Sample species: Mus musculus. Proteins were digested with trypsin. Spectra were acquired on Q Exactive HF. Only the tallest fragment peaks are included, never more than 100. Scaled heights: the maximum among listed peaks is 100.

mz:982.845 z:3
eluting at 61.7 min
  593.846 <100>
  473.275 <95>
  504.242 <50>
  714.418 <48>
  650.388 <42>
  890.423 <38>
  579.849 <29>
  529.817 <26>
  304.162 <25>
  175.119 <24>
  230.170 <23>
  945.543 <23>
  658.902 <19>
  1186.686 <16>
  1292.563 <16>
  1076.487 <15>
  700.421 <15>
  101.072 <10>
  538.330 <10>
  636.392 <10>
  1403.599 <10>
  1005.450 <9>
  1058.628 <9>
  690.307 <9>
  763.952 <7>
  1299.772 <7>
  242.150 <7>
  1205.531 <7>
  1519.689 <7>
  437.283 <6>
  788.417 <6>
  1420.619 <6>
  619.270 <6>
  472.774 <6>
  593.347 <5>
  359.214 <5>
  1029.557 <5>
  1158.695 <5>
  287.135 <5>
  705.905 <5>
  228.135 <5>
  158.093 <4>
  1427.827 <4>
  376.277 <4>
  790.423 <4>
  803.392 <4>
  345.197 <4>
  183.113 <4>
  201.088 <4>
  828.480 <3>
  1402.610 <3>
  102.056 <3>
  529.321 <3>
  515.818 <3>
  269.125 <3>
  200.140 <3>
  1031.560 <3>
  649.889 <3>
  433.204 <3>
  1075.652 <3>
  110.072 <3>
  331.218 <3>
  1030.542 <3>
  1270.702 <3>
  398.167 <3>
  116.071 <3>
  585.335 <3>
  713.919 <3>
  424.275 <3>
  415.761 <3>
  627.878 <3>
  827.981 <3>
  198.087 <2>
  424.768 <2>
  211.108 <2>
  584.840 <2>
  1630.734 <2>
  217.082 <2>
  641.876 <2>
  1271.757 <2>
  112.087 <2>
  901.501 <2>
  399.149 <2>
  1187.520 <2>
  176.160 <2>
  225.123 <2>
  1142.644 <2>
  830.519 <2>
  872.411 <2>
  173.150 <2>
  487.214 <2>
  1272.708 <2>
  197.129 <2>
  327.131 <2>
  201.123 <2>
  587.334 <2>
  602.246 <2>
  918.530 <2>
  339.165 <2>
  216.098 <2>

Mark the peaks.
101.072 = Imm-Q | 102.056 = Imm-E | 112.087 = Imm-R-NH3 | 158.093 = y1-NH3 | 175.119 = y1 | 183.113 = int(SL-H2O) | 198.087 = int(QS-H2O) | 200.140 = int(QV-CO) | 201.088 = int(EA) | 201.123 = int(SL) | 216.098 = int(QS) | 217.082 = int(SE) | 228.135 = int(QV) | 230.170 = cleaved tag | 242.150 = int(LQ) | 287.135 = y2-NH3 | 304.162 = y2 | 331.218 = a1 | 359.214 = b1 | 415.761 = b3^2 | 433.204 = y3 | 473.275 = b4^2 | 487.214 = y4-NH3 | 504.242 = y4 | 529.817 = b5^2 | 584.840 = b6-H2O^2 | 585.335 = b6-NH3^2 | 587.334 = int(K[TMT6plex]ND) | 593.846 = b6^2 | 602.246 = y5-NH3 | 619.270 = y5 | 641.876 = b7-NH3^2 | 650.388 = b7^2 | 690.307 = y6 | 700.421 = int(K[TMT6plex]NDL) | 705.905 = b8-NH3^2 | 714.418 = b8^2 | 763.952 = b9^2 | 803.392 = y7 | 827.981 = b10^2 | 828.480 = b10^2 13C | 830.519 = b3 | 872.411 = y8-H2O | 890.423 = y8 | 945.543 = b4 | 1005.450 = y9 | 1058.628 = b5 | 1076.487 = y10 | 1158.695 = a6 | 1186.686 = b6 | 1187.520 = y11-H2O | 1205.531 = y11 | 1292.563 = y12 | 1299.772 = b7 | 1402.610 = y13-H2O | 1403.599 = y13-NH3 | 1420.619 = y13 | 1427.827 = b8 | 1519.689 = y14 | 1630.734 = y15-NH3

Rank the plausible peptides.
[TMT6plex]-EK[TMT6plex]NDLQLQVQSEADSLADAEER
Estimated probability: 99%
Competing matches: none

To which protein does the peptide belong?
Myosin-1 (Myh1, Q5SX40), residues 890 to 911 (other genes whose proteins hold it: 1).

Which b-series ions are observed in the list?
b1, b3, b4, b5, b6, b7, b8, b9 and b10.

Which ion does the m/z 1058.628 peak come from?
The annotation at m/z 1058.628 is b5, which stands for the first 5 residues (EKNDL), charge 1+.